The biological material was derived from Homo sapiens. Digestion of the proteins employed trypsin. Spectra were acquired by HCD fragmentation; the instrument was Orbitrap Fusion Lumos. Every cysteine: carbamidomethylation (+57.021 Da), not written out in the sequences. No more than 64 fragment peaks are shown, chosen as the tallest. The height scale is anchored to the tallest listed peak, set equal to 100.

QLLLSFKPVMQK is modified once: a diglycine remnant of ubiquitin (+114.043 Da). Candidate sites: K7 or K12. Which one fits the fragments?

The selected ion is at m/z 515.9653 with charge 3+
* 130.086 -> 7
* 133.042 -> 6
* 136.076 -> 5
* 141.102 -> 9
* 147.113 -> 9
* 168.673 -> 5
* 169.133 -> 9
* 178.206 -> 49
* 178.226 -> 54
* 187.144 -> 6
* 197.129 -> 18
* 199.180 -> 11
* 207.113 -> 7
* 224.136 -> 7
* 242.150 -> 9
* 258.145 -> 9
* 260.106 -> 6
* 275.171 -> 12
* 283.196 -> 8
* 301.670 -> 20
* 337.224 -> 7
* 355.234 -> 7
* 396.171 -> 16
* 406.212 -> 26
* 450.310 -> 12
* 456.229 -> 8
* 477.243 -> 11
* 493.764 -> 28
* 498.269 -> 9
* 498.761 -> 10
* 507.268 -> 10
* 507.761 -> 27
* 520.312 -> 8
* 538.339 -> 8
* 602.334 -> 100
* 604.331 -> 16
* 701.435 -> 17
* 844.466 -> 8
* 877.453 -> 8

The location is K7: QLLLSFK[GG]PVMQK. The observation of y5++ at 301.670, y3+ at 406.212 and y5+ at 602.334 is consistent with K7 and inconsistent with K12.

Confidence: secure, 99%
Interpreted peaks:
130.086: y1-NH3+
147.113: y1+
224.136: b2-H2O+
242.150: b2+
258.145: y2-NH3+
275.171: y2+
301.670: y5++
337.224: b3-H2O+
355.234: b3+
406.212: y3+
450.310: b4-H2O+
456.229: internal PVMQ
477.243: internal SFK[GG]
602.334: y5+
844.466: y6+